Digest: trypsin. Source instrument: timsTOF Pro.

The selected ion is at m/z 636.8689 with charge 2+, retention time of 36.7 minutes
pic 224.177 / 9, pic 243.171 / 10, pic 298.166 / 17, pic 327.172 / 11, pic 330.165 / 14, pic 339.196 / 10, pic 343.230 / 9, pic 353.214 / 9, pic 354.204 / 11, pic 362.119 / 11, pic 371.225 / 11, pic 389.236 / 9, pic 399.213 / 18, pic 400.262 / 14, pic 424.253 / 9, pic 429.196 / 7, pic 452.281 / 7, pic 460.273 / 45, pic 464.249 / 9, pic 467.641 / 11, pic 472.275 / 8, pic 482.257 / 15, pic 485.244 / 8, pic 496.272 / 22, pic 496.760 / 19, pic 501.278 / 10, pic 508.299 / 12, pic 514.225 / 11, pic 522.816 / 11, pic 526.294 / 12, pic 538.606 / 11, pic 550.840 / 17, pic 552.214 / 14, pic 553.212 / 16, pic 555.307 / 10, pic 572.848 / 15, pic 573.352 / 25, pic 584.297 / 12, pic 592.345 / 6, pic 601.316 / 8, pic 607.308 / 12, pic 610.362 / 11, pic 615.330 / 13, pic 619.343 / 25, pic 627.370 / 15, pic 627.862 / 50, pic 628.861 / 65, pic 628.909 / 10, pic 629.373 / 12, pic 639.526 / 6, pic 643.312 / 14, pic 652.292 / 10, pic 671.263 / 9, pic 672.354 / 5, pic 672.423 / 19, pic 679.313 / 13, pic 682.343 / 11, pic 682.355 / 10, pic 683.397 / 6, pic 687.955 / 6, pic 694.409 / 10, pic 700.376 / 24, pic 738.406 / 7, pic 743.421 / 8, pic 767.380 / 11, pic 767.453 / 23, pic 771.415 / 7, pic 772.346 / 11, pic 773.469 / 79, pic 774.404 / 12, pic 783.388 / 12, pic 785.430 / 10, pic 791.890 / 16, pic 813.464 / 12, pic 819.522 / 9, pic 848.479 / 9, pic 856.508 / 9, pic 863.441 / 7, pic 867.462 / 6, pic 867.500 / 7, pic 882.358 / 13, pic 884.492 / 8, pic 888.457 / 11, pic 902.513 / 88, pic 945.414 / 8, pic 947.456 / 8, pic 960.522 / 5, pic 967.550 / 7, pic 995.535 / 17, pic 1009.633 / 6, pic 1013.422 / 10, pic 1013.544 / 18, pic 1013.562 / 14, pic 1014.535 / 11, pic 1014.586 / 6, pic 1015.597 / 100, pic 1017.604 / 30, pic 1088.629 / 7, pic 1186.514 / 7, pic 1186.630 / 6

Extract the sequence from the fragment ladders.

A precursor at m/z 636.8689 with charge 2+ means a neutral mass of 1271.723 Da.

y series (read from the C-terminus; start 19.018, water plus a proton):
y 389.236: +370.218 = a stretch that the mass alone does not identify
y 460.273: +71.037 = A
y 573.352: +113.079 = L/I
y 672.423: +99.071 = V
y 773.469: +101.046 = T
y 902.513: +129.044 = E
y 1015.597: +113.084 = L/I
Gap between the last y ion and the whole peptide (MH+): 257.13 = a gap, perhaps A + W, or E + K, or R + T

b ladder, starting at 1.007 for a proton, read from the N-terminus:
b 371.225: +370.218 = a stretch that the mass alone does not identify
b 601.316: +230.091 = a gap, perhaps E + T, or M + V
b 700.376: +99.060 = V
b 813.464: +113.088 = L/I
b 884.492: +71.028 = A
b 1013.544: +129.052 = E
Interval from the last b ion to the full peptide (MH+ less H2O): 241.18 = a gap, perhaps K + L/I

Sequence with mass gaps: {257.13}LETVLAE{241.18}. L is written for L/I.

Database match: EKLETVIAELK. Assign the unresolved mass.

257.13 Da is EK, whose residues add up to 257.138.
241.18 Da is LK, whose residues add up to 241.179.
Whole peptide: calculated 1271.734 Da, measured 1271.723.

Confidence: high
Explained peaks: y2-NH3 at 243.17 | int ETV at 330.17 | a3 at 343.23 | b3-H2O at 353.21 | b3-NH3 at 354.20 | b3 at 371.23 | y3 at 389.24 | y4 at 460.27 | int KLET at 472.28 | b4-H2O at 482.26 | y9++ at 508.30 | b10-NH3++ at 555.31 | y5 at 573.35 | b5 at 601.32 | prec-H2O++ at 627.86 | y6 at 672.42 | b6 at 700.38 | y7 at 773.47 | b7 at 813.46 | a8 at 856.51 | b8-NH3 at 867.46 | b8 at 884.49 | y8 at 902.51 | b9-H2O at 995.54 | b9 at 1013.54 | y9 at 1015.60